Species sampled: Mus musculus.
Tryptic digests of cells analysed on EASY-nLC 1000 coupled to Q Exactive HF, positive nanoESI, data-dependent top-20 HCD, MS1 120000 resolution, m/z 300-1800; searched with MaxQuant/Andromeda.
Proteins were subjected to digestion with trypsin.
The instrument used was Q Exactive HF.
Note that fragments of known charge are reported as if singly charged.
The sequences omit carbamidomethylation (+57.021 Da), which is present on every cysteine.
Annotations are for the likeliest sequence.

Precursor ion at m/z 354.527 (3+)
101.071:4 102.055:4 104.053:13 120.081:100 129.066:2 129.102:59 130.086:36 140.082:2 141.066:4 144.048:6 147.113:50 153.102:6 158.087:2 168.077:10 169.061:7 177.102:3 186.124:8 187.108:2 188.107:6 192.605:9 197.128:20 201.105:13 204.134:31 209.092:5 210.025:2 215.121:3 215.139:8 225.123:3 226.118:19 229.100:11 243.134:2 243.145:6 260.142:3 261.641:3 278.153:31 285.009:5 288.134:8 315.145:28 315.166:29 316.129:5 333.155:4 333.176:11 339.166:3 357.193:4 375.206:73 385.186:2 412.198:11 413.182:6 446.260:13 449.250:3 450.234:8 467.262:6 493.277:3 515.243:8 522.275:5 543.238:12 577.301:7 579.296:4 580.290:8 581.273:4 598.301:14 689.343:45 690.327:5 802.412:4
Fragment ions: y1 (147.113); y2 (204.134); y3 (333.176); y4 (446.260); y5 (577.301); b2 (243.134); y1-H2O (129.102); y1-NH3 (130.086); y2-H2O (186.124); y2-NH3 (187.108); y3-H2O (315.166); y3-H2O²⁺ (158.087); y4-NH3²⁺ (215.121); y7-NH3 (802.412); b2-H2O (225.123); b3-H2O (339.166); b4-H2O (467.262); b5-H2O (598.301); a1 (102.055); a2 (215.139); immonium M (104.053)
First choice: ELNKMLEGK (99%)
Modifications: none | Share of listed intensity explained: 37% | Cleavages seen: 6 of 8 | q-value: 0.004 | Protein: Dihydrolipoyllysine-residue acetyltransferase component of pyruvate dehydrogenase complex, mitochondrial (Dlat, Q8BMF4) | Taxon: Mus musculus